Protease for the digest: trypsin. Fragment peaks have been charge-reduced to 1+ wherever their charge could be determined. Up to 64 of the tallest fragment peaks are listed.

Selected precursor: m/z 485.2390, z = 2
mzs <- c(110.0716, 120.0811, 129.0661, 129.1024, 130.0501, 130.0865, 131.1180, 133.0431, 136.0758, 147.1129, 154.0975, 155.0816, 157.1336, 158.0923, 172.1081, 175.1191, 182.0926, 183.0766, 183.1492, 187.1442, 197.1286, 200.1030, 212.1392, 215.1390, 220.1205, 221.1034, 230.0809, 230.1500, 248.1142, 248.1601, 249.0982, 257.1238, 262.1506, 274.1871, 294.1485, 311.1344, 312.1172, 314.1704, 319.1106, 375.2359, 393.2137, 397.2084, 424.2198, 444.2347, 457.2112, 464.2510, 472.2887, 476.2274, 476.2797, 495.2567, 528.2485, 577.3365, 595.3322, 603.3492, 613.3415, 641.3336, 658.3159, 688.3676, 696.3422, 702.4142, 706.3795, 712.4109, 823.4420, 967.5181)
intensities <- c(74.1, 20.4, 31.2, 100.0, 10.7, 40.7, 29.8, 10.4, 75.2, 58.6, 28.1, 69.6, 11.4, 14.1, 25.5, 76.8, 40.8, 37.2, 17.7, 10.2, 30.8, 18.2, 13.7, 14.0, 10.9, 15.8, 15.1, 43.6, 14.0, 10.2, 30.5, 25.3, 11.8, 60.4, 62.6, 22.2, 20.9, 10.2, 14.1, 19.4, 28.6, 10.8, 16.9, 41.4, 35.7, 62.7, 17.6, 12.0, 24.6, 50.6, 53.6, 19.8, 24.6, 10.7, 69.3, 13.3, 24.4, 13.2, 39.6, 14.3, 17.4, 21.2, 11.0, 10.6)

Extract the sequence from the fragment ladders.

Given a precursor m/z of 485.2390 and a charge of 2+, the neutral mass equals 968.463 Da.

Reading from the C-terminal end, the y series starts at water plus a proton (19.018):
y1 147.1129: +128.0951 = K
y2 294.1485: +147.0356 = M(+15.99)
y3 457.2112: +163.0627 = Y
y4 528.2485: +71.0373 = A
y5 641.3336: +113.0851 = L/I
End of the y ladder to MH+: 328.14 = unidentified residues

Result: [gap 328.14]LAYM(ox)K, incomplete where a mass is shown. L stands for leucine or isoleucine, which have the same mass.

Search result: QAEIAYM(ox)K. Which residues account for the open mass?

QAE weighs 328.138, for the gap of 328.14.
Peptide mass: 968.464 Da (calculated).

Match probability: 99%
Annotation: 129.1024 [y1-H2O], 130.0865 [y1-NH3], 136.0758 [immonium Y], 147.1129 [y1], 172.1081 [a2], 182.0926 [b2-H2O], 183.0766 [b2-NH3], 200.1030 [b2], 230.1500 [y2-CH4SO], 294.1485 [y2], 311.1344 [b3-H2O], 312.1172 [b3-NH3], 314.1704 [int(AEI)], 393.2137 [y3-CH4SO], 424.2198 [b4-H2O], 457.2112 [y3], 464.2510 [y4-CH4SO], 495.2567 [b5-H2O], 528.2485 [y4], 577.3365 [y5-CH4SO], 641.3336 [y5], 658.3159 [b6-H2O], 706.3795 [y6-CH4SO]